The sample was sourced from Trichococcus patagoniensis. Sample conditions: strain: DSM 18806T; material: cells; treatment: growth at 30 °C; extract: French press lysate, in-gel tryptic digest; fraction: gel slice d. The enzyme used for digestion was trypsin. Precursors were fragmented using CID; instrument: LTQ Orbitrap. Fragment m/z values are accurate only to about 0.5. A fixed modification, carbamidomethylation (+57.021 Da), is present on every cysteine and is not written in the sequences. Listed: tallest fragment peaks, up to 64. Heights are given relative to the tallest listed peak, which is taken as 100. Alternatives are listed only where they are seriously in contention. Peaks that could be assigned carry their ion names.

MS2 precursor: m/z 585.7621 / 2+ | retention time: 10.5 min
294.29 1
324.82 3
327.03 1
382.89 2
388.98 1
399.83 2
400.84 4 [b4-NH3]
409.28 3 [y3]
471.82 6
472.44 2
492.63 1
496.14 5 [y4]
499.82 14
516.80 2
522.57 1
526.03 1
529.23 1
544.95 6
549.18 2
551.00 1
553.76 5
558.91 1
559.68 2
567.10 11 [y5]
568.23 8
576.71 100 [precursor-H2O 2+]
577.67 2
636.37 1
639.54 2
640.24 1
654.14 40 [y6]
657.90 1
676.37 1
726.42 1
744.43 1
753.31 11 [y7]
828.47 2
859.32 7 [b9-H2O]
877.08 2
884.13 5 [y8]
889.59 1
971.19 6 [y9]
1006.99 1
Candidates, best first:
- QASMVSASDM(+15.99)K 0.99
Mods: oxidation on M10 | Elemental formula: C45H79N13O19S2 | Monoisotopic mass: 1169.5057 Da | Intensity explained: 70% | Bonds covered: 7 of 10 | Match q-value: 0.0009